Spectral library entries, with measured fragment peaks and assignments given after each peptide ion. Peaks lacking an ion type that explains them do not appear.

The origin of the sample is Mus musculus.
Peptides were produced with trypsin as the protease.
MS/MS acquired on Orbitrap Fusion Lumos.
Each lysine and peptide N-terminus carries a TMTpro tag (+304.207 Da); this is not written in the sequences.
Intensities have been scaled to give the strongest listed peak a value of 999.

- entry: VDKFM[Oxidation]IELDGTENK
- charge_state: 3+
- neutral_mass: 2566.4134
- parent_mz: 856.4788
m/z & relative abundance & ion \\
305.213 & 330 & cleaved tag \\
376.287 & 212 & a1+ \\
404.282 & 278 & b1+ \\
451.319 & 435 & y1+ \\
519.308 & 422 & b2+ \\
565.362 & 385 & y2+ \\
694.403 & 286 & y3+ \\
795.449 & 200 & y4+ \\
800.960 & 70 & b8++ \\
835.145 & 377 & precursor-CH4SO+++ \\
850.805 & 114 & precursor-NH3+++ \\
852.473 & 999 & y5+ \\
858.482 & 134 & b9++ \\
967.499 & 425 & y6+ \\
1070.684 & 326 & a4+ \\
1080.582 & 284 & y7+ \\
1098.678 & 226 & b4+ \\
1181.718 & 173 & b5-CH4SO+ \\
1245.717 & 173 & b5+ \\
1294.800 & 158 & b6-CH4SO+ \\
1322.704 & 127 & y9+ \\
1405.743 & 74 & y10-CH4SO+ \\
1423.844 & 268 & b7-CH4SO+ \\
1487.842 & 222 & b7+ \\
1536.930 & 78 & b8-CH4SO+ \\
Match confidence: 0.99

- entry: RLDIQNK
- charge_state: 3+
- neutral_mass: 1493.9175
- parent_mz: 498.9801
m/z & relative abundance & ion \\
305.214 & 273 & cleaved tag \\
401.758 & 31 & b4++ \\
451.319 & 337 & y1+ \\
461.310 & 41 & b1+ \\
465.787 & 121 & b5++ \\
493.303 & 69 & precursor-NH3+++ \\
522.809 & 62 & b6++ \\
548.333 & 55 & y2-NH3+ \\
557.371 & 49 & b2-NH3+ \\
565.362 & 320 & y2+ \\
676.395 & 116 & y3-NH3+ \\
689.425 & 999 & b3+ \\
693.421 & 102 & y3+ \\
785.483 & 108 & b4-NH3+ \\
802.509 & 65 & b4+ \\
806.503 & 173 & y4+ \\
902.572 & 34 & a5+ \\
913.540 & 32 & b5-NH3+ \\
930.568 & 144 & b5+ \\
1016.615 & 32 & a6+ \\
1034.614 & 29 & y6+ \\
1044.610 & 95 & b6+ \\
Match confidence: 0.99

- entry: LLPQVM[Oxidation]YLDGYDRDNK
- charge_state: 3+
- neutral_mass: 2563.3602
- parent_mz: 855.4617
m/z & relative abundance & ion \\
136.075 & 83 & immonium Y \\
305.214 & 318 & cleaved tag \\
325.186 & 76 & int(PQV) \\
390.303 & 210 & a1+ \\
418.298 & 999 & b1+ \\
451.319 & 301 & y1+ \\
503.387 & 67 & a2+ \\
531.381 & 916 & b2+ \\
565.361 & 123 & y2+ \\
728.500 & 40 & a4+ \\
756.493 & 157 & b4+ \\
781.884 & 42 & y10++ \\
836.489 & 242 & y4+ \\
938.598 & 61 & b6-CH4SO+ \\
1154.579 & 48 & y7-NH3+ \\
1171.601 & 500 & y7+ \\
1286.629 & 83 & y8+ \\
1329.772 & 64 & b9-CH4SO+ \\
1399.703 & 55 & y9+ \\
1562.775 & 77 & y10+ \\
1645.811 & 150 & y11-CH4SO+ \\
1936.006 & 34 & b14-CH4SO+ \\
1969.990 & 390 & y14-CH4SO+ \\
2083.077 & 103 & y15-CH4SO+ \\
Match confidence: 0.99